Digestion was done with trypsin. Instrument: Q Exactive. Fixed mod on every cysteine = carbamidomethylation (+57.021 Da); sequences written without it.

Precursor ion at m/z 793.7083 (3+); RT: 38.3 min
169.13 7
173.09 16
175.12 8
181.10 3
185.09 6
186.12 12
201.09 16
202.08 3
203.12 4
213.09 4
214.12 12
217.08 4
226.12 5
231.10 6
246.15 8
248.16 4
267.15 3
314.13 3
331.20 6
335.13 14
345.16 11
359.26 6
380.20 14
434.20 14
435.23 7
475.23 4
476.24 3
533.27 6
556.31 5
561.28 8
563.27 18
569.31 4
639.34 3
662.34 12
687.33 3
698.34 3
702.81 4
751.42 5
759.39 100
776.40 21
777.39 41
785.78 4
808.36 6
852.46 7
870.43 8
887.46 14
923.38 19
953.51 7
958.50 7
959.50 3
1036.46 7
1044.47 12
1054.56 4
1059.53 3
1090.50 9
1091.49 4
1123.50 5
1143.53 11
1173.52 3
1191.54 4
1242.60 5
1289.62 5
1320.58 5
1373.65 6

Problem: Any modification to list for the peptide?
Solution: No, nothing to report.

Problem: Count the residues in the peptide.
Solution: Residue count: 22.

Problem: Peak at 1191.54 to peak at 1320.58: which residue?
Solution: Subtraction gives 129.04, which matches the residue mass of glutamate (E) (129.04).

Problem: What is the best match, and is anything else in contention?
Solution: AETDTETDKVTETAQPVSTEAR, probability 99%

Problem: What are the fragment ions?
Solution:
- y7, 759.39
- y5, 563.27
- b2, 201.09
- a2, 173.09
- y8, 887.46
- y7²⁺, 380.20
- y6, 662.34
- y8-NH3, 870.43
- y2, 246.15
- y1, 175.12
- y8-H2O²⁺, 435.23
- internal ET, 231.10
- b12, 1320.58
- y12, 1289.62
- internal QP, 226.12
- b11, 1191.54
- internal TD, 217.08
- internal ET-H2O, 213.09
- b11-H2O, 1173.52
- y4, 476.24
- y10, 1059.53

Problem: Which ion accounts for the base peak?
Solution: m/z 759.39: y7, the last 7 residues (PVSTEAR), charge 1+.

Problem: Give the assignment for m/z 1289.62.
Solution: The ion at m/z 1289.62 is y12, corresponding to the last 12 residues (TETAQPVSTEAR), charge 1+.